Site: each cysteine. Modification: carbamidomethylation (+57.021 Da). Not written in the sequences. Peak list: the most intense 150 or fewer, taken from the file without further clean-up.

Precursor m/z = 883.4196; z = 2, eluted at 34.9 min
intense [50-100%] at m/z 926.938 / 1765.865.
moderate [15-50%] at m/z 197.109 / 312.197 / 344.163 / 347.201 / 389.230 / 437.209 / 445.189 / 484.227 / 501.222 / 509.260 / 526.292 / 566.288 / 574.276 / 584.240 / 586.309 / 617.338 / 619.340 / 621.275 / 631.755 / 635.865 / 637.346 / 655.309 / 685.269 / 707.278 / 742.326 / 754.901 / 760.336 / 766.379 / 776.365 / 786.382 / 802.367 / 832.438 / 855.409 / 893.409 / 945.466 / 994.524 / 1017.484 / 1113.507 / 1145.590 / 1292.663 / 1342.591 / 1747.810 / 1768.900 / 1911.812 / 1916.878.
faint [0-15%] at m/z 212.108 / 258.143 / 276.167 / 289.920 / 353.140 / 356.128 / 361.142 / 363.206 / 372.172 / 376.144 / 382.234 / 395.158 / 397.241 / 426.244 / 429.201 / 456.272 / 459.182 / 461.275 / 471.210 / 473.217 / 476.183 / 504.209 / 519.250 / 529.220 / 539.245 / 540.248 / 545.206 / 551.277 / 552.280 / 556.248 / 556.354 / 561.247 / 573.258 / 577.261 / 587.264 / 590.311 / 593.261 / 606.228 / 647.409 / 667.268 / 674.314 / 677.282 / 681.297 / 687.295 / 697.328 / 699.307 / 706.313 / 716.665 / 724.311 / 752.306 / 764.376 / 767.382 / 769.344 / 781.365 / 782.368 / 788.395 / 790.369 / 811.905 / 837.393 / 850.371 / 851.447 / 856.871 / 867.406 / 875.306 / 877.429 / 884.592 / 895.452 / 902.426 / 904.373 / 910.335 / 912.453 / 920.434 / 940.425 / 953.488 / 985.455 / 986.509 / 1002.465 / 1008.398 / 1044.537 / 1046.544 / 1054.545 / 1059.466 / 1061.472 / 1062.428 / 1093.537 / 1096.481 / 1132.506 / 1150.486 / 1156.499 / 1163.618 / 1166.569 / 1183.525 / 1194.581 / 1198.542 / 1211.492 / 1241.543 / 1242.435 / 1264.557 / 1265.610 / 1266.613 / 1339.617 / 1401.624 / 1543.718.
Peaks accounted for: 617.338 = y5, 764.376 = y6 +M(ox), 893.409 = y7 +E, 1093.537 = y9 +SL, 1194.581 = y10 +T, 1265.610 = y11 +A, 372.172 = b3 +EIE, 501.222 = b4 +E, 760.336 = b7 +ATS, 1002.465 = b9 +LE, 258.143 = y2-H2O, 655.309 = b6-H2O, 742.326 = b7-H2O, 855.409 = b8-H2O, 1266.613 = y11 M+1
Best hit: EIEEATSLEM(ox)PMLEK [0.90]
Formula: C74H124N16O29S2 | Share of listed intensity explained: 12% | Backbone bonds with an ion: 8 of 14 | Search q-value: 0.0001 | Measured neutral mass: 1764.825 Da | Stretches of unproven order: E1-E3, P11-K15

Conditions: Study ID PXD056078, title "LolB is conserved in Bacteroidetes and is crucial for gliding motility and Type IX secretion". Species: Flavobacterium johnsoniae. The proteins underwent trypsin digestion. Acquisition was done on timsTOF Pro.